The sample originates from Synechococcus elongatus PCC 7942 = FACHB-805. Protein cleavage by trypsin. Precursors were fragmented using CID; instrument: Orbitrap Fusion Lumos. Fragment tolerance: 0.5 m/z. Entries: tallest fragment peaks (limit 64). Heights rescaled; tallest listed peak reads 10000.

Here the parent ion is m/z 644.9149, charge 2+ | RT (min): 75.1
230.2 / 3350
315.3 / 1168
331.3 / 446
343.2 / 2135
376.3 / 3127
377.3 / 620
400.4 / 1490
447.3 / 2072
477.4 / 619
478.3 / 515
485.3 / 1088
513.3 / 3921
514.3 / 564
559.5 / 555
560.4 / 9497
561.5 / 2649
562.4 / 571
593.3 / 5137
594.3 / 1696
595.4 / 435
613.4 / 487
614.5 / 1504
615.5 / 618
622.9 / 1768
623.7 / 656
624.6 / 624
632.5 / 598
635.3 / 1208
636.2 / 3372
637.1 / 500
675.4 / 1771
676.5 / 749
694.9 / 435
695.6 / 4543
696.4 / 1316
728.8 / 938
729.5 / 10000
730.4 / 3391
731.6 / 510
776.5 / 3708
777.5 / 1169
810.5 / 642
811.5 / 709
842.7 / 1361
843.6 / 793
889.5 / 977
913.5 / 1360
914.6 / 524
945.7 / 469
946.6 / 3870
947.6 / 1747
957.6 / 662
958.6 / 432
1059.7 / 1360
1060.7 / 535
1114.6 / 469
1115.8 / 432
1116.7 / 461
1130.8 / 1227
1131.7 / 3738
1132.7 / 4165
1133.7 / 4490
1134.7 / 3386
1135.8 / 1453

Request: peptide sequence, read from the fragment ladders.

The precursor has m/z 644.9149 and charge 2+, which gives a neutral mass of 1287.815 Da.

The y ions, taken from the C-terminus, build up from water plus a proton (19.018):
y1 376.3: +357.3 = K(+229.16)
y2 447.3: +71.0 = A
y3 560.4: +113.1 = L/I
y4 675.4: +115.0 = D
y5 776.5: +101.1 = T
y6 889.5: +113.0 = L/I
y7 946.6: +57.1 = G
Spacing between the final y ion and MH+: 342.2 = L/I with the terminal +229.16

b series, read from the N-terminus, beginning at a proton (1.007):
b1 343.2: +342.2 = L/I with the terminal +229.16
b2 400.4: +57.2 = G
b3 513.3: +112.9 = L/I
b4 614.5: +101.2 = T
b5 729.5: +115.0 = D
b6 842.7: +113.2 = L/I
b7 913.5: +70.8 = A
What remains between the final b ion and the whole peptide (MH+, less water)? 357.3 = K(+229.16)

The match is (tmt)-LGLTDLAK(tmt) (calculated mass 1287.817 Da). These steps cannot tell L from I.

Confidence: secure, 99%
Interpreted peaks:
315.3 a_1+
343.2 b_1+
376.3 y_1+
377.3 y_1+ M+1
400.4 b_2+
447.3 y_2+
485.3 a_3+
513.3 b_3+
514.3 b_3+ M+1
560.4 y_3+
561.5 y_3+ M+1
614.5 b_4+
615.5 b_4+ M+1
636.2 precursor-H2O++
675.4 y_4+
676.5 y_4+ M+1
729.5 b_5+
730.4 b_5+ M+1
776.5 y_5+
777.5 y_5+ M+1
842.7 b_6+
843.6 b_6+ M+1
889.5 y_6+
913.5 b_7+
914.6 b_7+ M+1
946.6 y_7+
947.6 y_7+ M+1